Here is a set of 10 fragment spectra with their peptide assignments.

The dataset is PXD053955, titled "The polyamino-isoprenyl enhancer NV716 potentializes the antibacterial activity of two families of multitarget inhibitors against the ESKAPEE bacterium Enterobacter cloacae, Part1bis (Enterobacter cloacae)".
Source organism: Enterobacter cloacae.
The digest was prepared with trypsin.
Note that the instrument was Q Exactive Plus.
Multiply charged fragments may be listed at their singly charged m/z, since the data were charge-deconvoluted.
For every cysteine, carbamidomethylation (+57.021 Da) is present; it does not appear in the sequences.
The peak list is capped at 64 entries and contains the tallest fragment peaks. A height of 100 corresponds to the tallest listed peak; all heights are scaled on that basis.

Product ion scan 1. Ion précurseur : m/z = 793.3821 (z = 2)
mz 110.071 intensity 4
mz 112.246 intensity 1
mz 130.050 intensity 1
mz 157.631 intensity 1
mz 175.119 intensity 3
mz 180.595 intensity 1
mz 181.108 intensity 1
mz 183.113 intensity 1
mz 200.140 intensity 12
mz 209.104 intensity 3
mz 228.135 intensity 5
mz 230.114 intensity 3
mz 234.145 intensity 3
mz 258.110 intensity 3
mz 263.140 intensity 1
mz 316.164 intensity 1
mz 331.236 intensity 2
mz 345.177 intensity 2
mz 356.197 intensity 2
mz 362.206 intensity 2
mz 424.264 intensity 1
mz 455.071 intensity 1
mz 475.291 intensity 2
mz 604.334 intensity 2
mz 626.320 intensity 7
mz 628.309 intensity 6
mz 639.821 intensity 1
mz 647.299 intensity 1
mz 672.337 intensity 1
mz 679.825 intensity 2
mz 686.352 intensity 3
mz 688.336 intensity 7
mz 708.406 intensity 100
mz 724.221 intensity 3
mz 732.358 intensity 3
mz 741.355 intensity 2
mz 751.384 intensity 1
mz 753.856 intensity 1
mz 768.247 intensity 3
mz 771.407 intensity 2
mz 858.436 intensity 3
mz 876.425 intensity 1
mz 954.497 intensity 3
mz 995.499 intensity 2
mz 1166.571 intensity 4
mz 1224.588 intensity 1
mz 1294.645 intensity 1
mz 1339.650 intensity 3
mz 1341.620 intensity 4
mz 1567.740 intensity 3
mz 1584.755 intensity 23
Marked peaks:
  234.145 y2 +SK
  362.206 y3 +Q
  475.291 y4 +I
  604.334 y5 +E
  954.497 y9
  679.825 y12 2+ +QEM[+15.9949]
  228.135 b2 +NI
  356.197 b3 +Q
  1224.588 b11
  345.177 y3-NH3
  1294.645 y12-CH4SO
  1341.620 y12-NH3
  200.140 a2
  110.071 immonium H
First choice: NIQEM[+15.9949]GGHVEIQSK
Probability: 99%
Could also be: none close
Observed mass: 1584.750 Da

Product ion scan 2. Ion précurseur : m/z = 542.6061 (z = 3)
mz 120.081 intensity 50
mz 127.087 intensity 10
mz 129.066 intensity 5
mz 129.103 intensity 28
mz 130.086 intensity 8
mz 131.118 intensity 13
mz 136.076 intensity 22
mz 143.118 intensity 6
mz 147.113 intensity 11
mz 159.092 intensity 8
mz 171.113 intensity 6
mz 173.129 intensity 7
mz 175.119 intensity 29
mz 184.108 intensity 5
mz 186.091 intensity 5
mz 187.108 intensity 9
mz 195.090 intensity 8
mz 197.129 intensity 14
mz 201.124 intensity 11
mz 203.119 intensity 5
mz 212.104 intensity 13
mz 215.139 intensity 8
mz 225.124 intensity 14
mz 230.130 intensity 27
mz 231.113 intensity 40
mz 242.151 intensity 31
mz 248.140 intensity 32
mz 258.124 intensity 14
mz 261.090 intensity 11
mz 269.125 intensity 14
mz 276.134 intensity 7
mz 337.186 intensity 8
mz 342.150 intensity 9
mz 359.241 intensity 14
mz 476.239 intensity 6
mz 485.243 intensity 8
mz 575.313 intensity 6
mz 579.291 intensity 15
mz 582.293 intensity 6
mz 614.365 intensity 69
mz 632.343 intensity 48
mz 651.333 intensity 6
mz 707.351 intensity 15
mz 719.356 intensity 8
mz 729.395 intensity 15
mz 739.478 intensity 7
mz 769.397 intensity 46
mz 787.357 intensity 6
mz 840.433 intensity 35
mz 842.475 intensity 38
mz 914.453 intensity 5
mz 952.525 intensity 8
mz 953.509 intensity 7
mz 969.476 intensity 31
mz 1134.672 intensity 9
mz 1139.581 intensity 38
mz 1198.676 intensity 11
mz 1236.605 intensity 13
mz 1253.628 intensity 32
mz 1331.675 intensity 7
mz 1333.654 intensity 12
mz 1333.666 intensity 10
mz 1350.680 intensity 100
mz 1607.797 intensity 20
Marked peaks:
  175.119 y1 +R
  359.241 y3 +AL
  575.313 y5 +TD
  632.343 y6 +G
  769.397 y7 +H
  840.433 y8 +A
  969.476 y9 +E
  485.243 y9 2+
  1139.581 y11 +GI
  1253.628 y12 +N
  1350.680 y13 +P
  276.134 b2 +QF
  476.239 y9-H2O 2+
  1236.605 y12-NH3
  1333.654 y13-NH3
  258.124 b2-H2O
  248.140 a2
  143.118 internal-GI-CO
  171.113 internal-GI
  184.108 internal-PN-CO
  195.090 internal-HG
  212.104 internal-PN
  269.125 internal-PNG
  582.293 internal-PNGIEA
  120.081 immonium F
First choice: QFPNGIEAHGTDALR
Probability: 99%
Could also be: none close
Organism: Enterobacter cloacae; Observed mass: 1624.796 Da

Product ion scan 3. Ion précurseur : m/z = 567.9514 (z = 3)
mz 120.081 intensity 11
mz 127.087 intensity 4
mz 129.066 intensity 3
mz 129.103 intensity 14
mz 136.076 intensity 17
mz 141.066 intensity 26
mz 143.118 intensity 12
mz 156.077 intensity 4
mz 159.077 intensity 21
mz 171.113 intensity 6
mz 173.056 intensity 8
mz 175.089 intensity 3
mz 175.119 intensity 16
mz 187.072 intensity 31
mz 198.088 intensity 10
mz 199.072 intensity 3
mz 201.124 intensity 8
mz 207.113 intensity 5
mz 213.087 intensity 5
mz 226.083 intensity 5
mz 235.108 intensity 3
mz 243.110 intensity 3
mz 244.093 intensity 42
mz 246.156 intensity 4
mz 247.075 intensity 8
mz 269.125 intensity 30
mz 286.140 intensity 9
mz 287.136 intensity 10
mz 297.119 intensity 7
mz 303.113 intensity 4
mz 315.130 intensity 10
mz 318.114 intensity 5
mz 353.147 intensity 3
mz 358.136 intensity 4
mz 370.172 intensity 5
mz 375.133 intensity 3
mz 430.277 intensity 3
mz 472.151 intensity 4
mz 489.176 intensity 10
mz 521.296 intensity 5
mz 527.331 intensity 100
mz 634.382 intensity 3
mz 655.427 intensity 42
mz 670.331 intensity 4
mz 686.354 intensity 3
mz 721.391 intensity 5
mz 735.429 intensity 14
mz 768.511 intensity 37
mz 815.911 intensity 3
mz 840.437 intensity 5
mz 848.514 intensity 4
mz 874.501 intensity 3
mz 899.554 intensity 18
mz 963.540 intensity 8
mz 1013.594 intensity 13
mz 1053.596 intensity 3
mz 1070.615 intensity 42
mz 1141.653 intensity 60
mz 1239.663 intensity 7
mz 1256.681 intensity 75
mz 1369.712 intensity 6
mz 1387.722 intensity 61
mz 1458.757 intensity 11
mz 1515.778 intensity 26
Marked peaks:
  175.119 y1 +R
  246.156 y2 +A
  430.277 y4 +AL
  527.331 y5 +P
  655.427 y6 +K
  768.511 y7 +L
  899.554 y8 +M
  1013.594 y9 +N
  1070.615 y10 +G
  1141.653 y11 +A
  1256.681 y12 +D
  1387.722 y13 +M
  1458.757 y14 +A
  1515.778 y15 +G
  815.911 y16 2+ +D
  187.072 b2 +AD
  244.093 b3 +G
  315.130 b4 +A
  1053.596 y10-NH3
  1239.663 y12-NH3
  1369.712 y13-H2O
  226.083 b3-H2O
  297.119 b4-H2O
  159.077 a2
  287.136 a4
  129.066 internal-GA
  173.056 internal-DG
  243.110 internal-AGN
  247.075 internal-MD
  303.113 internal-GNM
  318.114 internal-AMD
  358.136 internal-DAGN
  375.133 internal-DGAM
First choice: ADGAMDAGNMLKPALAR
Probability: 99%
Could also be: none close
Observed mass: 1700.832 Da

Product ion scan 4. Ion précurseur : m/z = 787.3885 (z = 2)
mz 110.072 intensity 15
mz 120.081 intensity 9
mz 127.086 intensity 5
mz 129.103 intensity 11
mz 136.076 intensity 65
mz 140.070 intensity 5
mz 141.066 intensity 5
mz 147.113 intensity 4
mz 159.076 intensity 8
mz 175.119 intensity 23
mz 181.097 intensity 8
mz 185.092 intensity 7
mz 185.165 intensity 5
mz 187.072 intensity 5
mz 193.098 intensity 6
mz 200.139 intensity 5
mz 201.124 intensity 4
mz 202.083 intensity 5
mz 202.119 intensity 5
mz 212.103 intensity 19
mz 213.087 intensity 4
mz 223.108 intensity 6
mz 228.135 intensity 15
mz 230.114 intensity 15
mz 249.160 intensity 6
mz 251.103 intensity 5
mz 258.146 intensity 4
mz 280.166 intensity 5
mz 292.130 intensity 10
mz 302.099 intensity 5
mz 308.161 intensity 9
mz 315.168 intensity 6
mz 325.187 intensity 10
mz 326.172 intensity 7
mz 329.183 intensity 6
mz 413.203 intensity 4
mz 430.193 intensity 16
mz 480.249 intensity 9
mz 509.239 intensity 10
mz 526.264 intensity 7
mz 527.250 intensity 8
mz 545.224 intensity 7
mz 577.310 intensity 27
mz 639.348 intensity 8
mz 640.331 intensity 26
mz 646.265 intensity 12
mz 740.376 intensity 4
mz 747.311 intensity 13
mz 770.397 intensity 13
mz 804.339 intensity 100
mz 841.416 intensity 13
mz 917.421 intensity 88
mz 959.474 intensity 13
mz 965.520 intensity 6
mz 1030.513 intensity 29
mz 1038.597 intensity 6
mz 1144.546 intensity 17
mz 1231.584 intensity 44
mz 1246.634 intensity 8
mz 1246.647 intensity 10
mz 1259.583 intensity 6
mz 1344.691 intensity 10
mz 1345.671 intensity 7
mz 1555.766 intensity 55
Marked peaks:
  147.113 y1 +K
  213.087 b2 +[-17.0265]-QT
  326.172 b3 +I
  413.203 b4 +S
  527.250 b5 +N
  640.331 b6 +I
  129.103 y1-H2O
  430.193 y4-NH3
  545.224 y5-NH3
  646.265 y6-NH3
  747.311 y7-NH3
  804.339 y8-NH3
  917.421 y9-NH3
  1030.513 y10-NH3
  1144.546 y11-NH3
  1231.584 y12-NH3
  308.161 b3-H2O
  509.239 b5-H2O
  185.092 a2
  141.066 internal-GT-H2O
  159.076 internal-GT
  200.139 internal-NI-CO
  201.124 internal-IS
  202.083 internal-SN
  228.135 internal-NI
  315.168 internal-ISN
First choice: [-17.0265]-QTISNIIGTTDENGK
Probability: 90%
Could also be: none close
Organism: Enterobacter cloacae; Observed mass: 1572.762 Da

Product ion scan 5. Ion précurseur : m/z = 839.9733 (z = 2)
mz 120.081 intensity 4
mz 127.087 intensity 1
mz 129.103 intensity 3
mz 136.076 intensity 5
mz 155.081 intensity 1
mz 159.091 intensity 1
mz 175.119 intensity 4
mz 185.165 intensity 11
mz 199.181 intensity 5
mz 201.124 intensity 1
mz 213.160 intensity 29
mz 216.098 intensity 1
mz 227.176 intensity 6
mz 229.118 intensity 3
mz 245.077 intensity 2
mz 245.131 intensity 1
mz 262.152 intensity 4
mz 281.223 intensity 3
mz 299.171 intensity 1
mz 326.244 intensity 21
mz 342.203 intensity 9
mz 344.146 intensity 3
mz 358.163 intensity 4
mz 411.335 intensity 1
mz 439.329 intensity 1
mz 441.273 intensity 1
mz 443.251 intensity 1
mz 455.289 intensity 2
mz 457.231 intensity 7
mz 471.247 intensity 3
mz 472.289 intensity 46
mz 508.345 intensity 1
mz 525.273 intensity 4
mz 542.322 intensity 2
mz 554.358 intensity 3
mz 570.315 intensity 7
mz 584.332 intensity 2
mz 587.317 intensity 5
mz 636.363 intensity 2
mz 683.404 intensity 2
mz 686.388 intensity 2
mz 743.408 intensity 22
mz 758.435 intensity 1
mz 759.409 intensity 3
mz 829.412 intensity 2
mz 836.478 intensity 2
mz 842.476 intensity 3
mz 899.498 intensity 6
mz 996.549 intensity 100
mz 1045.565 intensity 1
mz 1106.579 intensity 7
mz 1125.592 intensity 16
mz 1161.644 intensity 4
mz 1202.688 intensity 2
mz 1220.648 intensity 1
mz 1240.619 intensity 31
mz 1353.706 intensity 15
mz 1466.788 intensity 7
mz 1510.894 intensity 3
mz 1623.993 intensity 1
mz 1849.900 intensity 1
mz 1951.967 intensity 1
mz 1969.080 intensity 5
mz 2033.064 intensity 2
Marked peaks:
  175.119 y1 +R
  262.152 y2 +S
  472.289 y4 +PI
  587.317 y5 +D
  686.388 y6 +V
  743.408 y7 +G
  842.476 y8 +V
  899.498 y9 +G
  996.549 y10 +P
  1125.592 y11 +E
  1240.619 y12 +D
  1353.706 y13 +L
  1466.788 y14 +L
  213.160 b2 +VL
  326.244 b3 +L
  439.329 b4 +L
  554.358 b5 +D
  683.404 b6 +E
  185.165 a2
  411.335 a4
  127.087 internal-PG-CO
  155.081 internal-PG
  199.181 internal-LL-CO
  201.124 internal-IS
  227.176 internal-LL
  229.118 internal-LD
  245.077 internal-DE
  342.203 internal-LLD
  358.163 internal-LDE
  455.289 internal-LLLD
  471.247 internal-LLDE
First choice: VLLLDEPGVGVDPISR
Probability: 99%
Could also be: none close
Observed mass: 1677.932 Da

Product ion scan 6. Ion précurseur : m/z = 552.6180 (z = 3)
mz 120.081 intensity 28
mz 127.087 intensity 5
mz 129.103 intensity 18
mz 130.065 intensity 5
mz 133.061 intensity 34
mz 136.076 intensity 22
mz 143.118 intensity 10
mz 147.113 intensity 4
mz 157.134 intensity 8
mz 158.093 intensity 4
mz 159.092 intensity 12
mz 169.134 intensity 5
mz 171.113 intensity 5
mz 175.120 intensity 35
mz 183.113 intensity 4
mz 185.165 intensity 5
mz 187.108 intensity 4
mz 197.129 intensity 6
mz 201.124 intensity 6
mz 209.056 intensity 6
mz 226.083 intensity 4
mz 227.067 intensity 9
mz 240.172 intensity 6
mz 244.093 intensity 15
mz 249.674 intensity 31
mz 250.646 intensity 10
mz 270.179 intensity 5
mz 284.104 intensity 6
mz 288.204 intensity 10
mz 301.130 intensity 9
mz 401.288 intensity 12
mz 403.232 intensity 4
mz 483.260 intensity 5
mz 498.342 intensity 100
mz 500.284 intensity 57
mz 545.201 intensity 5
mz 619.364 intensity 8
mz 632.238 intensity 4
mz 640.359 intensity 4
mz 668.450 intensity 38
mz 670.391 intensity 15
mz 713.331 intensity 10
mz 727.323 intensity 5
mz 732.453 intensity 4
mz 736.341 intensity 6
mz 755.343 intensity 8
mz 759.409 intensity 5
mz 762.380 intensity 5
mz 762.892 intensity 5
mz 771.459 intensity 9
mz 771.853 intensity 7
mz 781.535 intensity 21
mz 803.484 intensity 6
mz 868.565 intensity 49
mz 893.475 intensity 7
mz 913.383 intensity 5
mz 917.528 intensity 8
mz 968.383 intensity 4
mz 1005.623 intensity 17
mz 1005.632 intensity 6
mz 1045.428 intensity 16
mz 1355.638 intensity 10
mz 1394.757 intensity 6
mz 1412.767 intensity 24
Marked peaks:
  175.120 y1 +R
  288.204 y2 +L
  401.288 y3 +L
  498.342 y4 +P
  249.674 y4 2+
  668.450 y6 +GI
  781.535 y7 +L
  868.565 y8 +S
  1005.623 y9 +H
  1412.767 y12 +DEY
  244.093 b2 +DQ
  1045.428 b9
  158.093 y1-NH3
  640.359 y11-H2O 2+
  1394.757 y12-H2O
  226.083 b2-H2O
  227.067 b2-NH3
  143.118 internal-LG-CO
  171.113 internal-LG
  183.113 internal-SL-H2O
  201.124 internal-SL
  301.130 internal-YH
  545.201 internal-DEYH
  136.076 immonium Y
First choice: DQDEYHSLGIPLLR
Probability: 99%
Could also be: none close
Organism: Enterobacter cloacae; Observed mass: 1654.832 Da

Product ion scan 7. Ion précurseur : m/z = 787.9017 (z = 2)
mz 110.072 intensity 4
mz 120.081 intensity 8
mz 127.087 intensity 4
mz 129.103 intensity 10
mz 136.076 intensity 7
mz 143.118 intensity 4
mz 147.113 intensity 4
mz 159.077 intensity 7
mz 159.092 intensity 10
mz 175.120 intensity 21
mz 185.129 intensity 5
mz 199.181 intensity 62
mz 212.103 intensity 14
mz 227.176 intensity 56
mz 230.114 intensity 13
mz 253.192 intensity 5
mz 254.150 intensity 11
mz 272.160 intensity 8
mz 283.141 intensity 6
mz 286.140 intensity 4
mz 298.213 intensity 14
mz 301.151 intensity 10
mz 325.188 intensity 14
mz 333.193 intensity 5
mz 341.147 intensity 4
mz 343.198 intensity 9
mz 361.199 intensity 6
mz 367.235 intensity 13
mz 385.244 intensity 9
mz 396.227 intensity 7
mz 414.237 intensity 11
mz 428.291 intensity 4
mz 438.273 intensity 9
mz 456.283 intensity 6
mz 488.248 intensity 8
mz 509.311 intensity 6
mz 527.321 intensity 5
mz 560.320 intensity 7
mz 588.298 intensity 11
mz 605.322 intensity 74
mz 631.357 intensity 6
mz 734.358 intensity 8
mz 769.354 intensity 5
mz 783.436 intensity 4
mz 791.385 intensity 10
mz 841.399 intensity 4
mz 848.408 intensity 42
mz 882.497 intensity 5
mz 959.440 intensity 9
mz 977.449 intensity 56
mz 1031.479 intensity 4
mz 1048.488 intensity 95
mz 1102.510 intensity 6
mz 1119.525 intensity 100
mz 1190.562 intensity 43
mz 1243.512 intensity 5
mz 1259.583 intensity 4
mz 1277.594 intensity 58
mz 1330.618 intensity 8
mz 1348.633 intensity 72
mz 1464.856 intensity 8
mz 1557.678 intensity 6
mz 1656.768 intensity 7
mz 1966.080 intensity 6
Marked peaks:
  175.120 y1 +R
  361.199 y2 +W
  605.322 y4 +PF
  734.358 y5 +E
  848.408 y6 +N
  977.449 y7 +E
  1048.488 y8 +A
  1119.525 y9 +A
  1190.562 y10 +A
  1277.594 y11 +S
  1348.633 y12 +A
  227.176 b2 +LL
  298.213 b3 +A
  385.244 b4 +S
  456.283 b5 +A
  527.321 b6 +A
  588.298 y4-NH3
  959.440 y7-H2O
  1259.583 y11-H2O
  1330.618 y12-H2O
  367.235 b4-H2O
  438.273 b5-H2O
  509.311 b6-H2O
  199.181 a2
  428.291 a5
  159.077 internal-AS
  185.129 internal-LA
  212.103 internal-ASA-H2O
  230.114 internal-ASA
  254.150 internal-LAS-H2O
  272.160 internal-LAS
  301.151 internal-ASAA
  341.147 internal-NEP
  343.198 internal-LASA
  120.081 immonium F
  159.092 immonium W
First choice: LLASAAAENEPFWR
Probability: 99%
Could also be: none close
Organism: Enterobacter cloacae; Observed mass: 1573.789 Da

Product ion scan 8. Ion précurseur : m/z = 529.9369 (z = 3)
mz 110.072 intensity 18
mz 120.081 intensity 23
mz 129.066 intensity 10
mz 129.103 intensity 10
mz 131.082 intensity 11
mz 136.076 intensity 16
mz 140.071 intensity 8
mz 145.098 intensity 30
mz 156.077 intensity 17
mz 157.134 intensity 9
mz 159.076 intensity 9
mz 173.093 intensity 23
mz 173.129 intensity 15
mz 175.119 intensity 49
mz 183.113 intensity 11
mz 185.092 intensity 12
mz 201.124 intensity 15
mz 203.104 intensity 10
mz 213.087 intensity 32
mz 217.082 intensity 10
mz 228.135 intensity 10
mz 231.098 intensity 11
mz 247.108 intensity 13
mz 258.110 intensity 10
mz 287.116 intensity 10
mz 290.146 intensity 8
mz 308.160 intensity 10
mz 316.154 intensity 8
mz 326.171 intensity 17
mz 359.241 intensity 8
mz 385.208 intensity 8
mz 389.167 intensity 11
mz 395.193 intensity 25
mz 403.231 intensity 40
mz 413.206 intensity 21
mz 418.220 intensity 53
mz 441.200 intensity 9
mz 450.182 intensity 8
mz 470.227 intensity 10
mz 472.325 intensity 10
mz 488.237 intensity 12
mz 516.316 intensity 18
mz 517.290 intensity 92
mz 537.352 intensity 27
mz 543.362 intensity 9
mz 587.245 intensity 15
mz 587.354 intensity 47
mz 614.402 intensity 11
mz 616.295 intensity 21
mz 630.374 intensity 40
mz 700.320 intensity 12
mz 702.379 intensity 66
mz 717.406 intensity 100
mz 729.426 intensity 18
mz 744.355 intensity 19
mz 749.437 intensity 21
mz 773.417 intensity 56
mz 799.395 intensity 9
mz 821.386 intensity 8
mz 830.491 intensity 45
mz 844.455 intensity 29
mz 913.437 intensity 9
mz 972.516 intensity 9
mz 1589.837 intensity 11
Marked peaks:
  175.119 y1 +R
  290.146 y2 +D
  403.231 y3 +I
  516.316 y4 +I
  587.354 y5 +A
  702.379 y6 +D
  773.417 y7 +A
  844.455 y8 +A
  972.516 y9 +Q
  173.093 b2 +TA
  389.167 b4 +SE
  488.237 b5 +V
  616.295 b6 +Q
  744.355 b7 +Q
  470.227 b5-H2O
  145.098 a2
  258.110 internal-AAD
  316.154 internal-SEV
First choice: TASEVQQAADAIIDR
Probability: 99%
Could also be: none close
Organism: Enterobacter cloacae; Observed mass: 1586.789 Da

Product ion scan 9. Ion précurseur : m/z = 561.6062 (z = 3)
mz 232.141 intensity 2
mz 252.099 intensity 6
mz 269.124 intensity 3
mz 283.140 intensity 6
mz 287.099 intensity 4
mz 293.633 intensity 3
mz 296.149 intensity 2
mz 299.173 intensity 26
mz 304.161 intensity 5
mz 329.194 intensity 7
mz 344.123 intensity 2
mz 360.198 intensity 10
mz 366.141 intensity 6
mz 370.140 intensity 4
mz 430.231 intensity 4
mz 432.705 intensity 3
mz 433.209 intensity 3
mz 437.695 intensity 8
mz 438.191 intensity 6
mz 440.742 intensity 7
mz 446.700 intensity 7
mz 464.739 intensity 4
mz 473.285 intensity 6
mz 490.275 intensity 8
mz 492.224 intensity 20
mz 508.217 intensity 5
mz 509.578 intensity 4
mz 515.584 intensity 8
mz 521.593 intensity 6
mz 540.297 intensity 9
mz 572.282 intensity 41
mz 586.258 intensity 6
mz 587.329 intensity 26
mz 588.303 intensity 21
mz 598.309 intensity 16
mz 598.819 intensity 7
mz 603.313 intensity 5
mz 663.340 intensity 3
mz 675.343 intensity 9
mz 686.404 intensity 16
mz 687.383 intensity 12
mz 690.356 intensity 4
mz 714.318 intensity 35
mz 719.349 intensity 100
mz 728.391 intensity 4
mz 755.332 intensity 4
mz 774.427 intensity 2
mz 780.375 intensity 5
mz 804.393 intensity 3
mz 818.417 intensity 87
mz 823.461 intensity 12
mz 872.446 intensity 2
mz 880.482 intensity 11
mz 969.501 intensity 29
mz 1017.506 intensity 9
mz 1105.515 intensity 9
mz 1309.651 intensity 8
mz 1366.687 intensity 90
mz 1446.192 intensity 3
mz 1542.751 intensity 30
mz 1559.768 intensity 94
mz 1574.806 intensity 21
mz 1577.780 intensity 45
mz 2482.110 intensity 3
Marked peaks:
  430.231 y4
  588.303 y6 +AS
  872.446 y9 +GQV
  969.501 y10 +P
  509.578 y16 3+
  586.258 b6
  293.633 b6 2+
  714.318 b7 +Q
First choice: RDEGGAQPGQVASPEGK
Probability: 90%
Could also be: none close
Organism: Enterobacter cloacae; Observed mass: 1681.797 Da

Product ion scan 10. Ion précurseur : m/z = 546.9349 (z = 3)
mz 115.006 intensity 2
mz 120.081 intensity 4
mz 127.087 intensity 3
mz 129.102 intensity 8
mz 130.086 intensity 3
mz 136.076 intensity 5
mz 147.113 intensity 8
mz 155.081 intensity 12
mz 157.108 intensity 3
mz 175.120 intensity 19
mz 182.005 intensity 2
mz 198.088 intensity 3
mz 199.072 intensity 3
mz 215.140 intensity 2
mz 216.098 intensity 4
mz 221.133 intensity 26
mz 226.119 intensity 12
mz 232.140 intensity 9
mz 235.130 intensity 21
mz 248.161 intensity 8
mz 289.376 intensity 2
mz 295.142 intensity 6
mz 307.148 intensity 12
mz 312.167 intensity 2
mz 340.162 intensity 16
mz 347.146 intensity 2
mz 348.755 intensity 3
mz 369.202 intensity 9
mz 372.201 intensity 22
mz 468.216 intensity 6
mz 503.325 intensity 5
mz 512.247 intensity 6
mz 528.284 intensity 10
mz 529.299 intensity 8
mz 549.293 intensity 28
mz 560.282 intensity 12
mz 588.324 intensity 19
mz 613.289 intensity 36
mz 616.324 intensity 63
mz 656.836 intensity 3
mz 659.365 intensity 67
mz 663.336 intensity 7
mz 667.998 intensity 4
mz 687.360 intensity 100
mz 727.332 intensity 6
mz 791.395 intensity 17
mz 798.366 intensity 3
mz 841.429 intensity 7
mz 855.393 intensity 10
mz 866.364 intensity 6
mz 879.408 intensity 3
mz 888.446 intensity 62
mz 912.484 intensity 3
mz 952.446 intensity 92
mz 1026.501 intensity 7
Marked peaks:
  175.120 y1 +R
  232.140 y2 +G
  369.202 y3 +H
  613.289 y5 +PM[+15.9949]
  307.148 y5 2+
  727.332 y6 +N
  798.366 y7 +A
  855.393 y8 +G
  952.446 y9 +P
  512.247 y10 2+ +A
  372.201 b4
  235.130 b5 2+ +P
  616.324 b6 +F
  687.360 b7 +A
  841.429 b9 +PG
  912.484 b10 +A
  157.108 y1-H2O
  549.293 y5-CH4SO
  663.336 y6-CH4SO
  791.395 y8-CH4SO
  888.446 y9-CH4SO
  468.216 y9-NH3 2+
  588.324 a6
  659.365 a7
  127.087 internal-PG-CO
  155.081 internal-PG
  198.088 internal-GGT-H2O
  216.098 internal-GGT
  226.119 internal-APG
  340.162 internal-PGAN
  120.081 immonium F
First choice: RGGTPFAPGANPM[+15.9949]HGR
Probability: 99%
Could also be: none close
Observed mass: 1637.783 Da